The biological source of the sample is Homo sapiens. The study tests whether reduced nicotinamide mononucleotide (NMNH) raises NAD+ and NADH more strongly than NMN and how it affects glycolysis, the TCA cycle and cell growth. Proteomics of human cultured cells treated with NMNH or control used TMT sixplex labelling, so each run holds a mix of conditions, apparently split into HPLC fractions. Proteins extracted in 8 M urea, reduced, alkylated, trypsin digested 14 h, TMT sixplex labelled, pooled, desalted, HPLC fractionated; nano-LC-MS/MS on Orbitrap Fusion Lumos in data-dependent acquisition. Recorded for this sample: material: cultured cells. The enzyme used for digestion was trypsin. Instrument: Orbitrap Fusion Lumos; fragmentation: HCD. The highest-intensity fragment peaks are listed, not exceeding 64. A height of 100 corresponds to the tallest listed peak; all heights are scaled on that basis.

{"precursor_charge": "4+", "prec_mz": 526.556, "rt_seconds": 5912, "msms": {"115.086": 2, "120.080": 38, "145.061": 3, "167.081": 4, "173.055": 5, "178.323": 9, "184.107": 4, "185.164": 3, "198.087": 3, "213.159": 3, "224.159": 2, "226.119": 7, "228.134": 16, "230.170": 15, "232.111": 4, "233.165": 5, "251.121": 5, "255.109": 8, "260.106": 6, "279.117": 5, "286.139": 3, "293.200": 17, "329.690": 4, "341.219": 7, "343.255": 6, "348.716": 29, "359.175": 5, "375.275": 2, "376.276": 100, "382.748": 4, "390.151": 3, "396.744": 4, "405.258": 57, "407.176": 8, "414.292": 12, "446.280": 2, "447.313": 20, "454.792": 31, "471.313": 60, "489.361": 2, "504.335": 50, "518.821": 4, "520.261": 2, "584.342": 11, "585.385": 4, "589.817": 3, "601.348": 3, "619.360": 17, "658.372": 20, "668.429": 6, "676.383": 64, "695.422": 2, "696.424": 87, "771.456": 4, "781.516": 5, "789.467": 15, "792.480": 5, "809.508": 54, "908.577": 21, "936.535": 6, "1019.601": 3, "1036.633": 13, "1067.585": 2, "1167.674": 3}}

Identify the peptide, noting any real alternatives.
[+229.1629]-LAGPQLVQMFIGDGAK[+229.1629]
Estimated confidence: 99%
Alternative assignments: none in contention

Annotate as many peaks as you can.
mz,ion
376.276,y1
696.424,b5
676.383,y5
471.313,b3
809.508,b6
504.335,y3
120.080,F immonium
908.577,b7
447.313,y2
658.372,y5-H2O
619.360,y4
228.134,internal VQ
230.170,intact tag
789.467,y6
1036.633,b8
414.292,b2
407.176,internal QMF
226.119,internal PQ
341.219,internal QLV
668.429,a5
343.255,b1
260.106,internal QM
936.535,y7
792.480,b6-NH3
781.516,a6
173.055,internal GD
251.121,internal MF-CO
359.175,internal VQM
279.117,internal MF
771.456,y6-H2O
232.111,internal QM-CO
329.690,y5-H2O 2+
185.164,internal LV-CO
1167.674,b9
1019.601,b8-NH3
213.159,internal LV
286.139,internal IGD
601.348,y4-H2O
145.061,internal GD-CO
1067.585,y8
520.261,internal QMFI
224.159,y2 2+

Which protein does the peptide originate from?
26S proteasome regulatory subunit 6A (PSMC3, P17980), residues 251 to 266.

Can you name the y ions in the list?
y1, y2, y3, y4, y5, y6, y7 and y8.

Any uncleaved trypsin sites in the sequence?
None.

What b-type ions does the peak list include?
b1, b2, b3, b5, b6, b7, b8 and b9.